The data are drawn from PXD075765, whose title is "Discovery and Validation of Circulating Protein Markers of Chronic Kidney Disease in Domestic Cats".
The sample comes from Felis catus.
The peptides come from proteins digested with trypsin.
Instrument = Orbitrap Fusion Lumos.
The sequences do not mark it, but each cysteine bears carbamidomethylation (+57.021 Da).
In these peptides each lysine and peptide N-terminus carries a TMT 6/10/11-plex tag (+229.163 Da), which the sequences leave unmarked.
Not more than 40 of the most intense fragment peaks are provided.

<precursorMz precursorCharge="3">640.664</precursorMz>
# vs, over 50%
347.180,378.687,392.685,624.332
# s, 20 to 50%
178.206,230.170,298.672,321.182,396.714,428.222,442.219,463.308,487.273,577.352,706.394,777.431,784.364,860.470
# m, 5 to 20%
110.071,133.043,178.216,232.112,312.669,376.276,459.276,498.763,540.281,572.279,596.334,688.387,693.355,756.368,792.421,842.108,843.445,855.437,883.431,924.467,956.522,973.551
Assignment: EQHCVIM(+15.99)AENSK - 0.99
PTMs: oxidation on M7; Chemical formula: C74[13C]8H136N20[15N]2O26S2; Monoisotopic mass: 1918.9647 Da; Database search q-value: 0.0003; Precursor neutral mass: 1918.970 Da; Residues the ladder does not order: E1-Q2
Fragment ions: b4++ at 392.685, b3 at 624.332, b5++ at 442.219, y5 at 777.431, y3 at 577.352, b2 at 487.273, y4 at 706.394, y2 at 463.308, tag ion at 230.170, b4 at 784.364, y6-CH4SO at 860.470, y1 at 376.276, a3 at 596.334, y7-CH4SO at 973.551, imm(C(cam)) at 133.043, imm(H) at 110.071, b3++ at 312.669, b6++ at 498.763, b7++ at 572.279, b5 at 883.431, y6 at 924.467, a4 at 756.368, a5 at 855.437, a2 at 459.276, y4-H2O at 688.387